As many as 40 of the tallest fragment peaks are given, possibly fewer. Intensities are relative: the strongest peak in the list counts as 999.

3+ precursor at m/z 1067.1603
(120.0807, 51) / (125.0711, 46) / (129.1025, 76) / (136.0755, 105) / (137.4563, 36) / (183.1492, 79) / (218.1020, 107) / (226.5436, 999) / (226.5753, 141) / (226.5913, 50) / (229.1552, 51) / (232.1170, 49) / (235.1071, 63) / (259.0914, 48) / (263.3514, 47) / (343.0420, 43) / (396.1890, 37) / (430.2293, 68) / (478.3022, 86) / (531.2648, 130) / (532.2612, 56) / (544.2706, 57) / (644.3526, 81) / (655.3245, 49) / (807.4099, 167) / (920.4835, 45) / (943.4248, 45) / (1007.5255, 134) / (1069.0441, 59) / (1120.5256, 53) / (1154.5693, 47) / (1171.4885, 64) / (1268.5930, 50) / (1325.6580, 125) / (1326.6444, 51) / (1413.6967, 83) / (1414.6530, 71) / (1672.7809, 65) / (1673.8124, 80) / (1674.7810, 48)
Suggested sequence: DFLEEKDMYIDQPYSGNFSLYLNQNR
How sure: 90%
Modifications: none; Calculated mass: 3198.4604 Da; Explained intensity: 28%; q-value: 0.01; Source protein: HAD-superfamily hydrolase, subfamily IIB (Ferpe_1868, H9UEH4); Location: 108-133; Protein's organism: Fervidobacterium pennivorans; Residues whose order the peaks leave open: D1-Y9, I10-Q12, P13-S15, G16-F18, N23-R26
Peak assignments: y4 = 531.2648 | y5 = 644.3526 | y6 = 807.4099 | y7 = 920.4835 | y8 = 1007.5255 | y11 = 1325.6580 | y14 = 1672.7809 | b9 = 1171.4885 | a2 = 235.1071 | imm. F = 120.0807 | imm. Y = 136.0755

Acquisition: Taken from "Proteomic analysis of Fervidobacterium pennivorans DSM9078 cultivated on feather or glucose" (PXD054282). Taxonomy: Fervidobacterium pennivorans DSM 9078. enzyme=trypsin. MS/MS acquired on Orbitrap Exploris 480.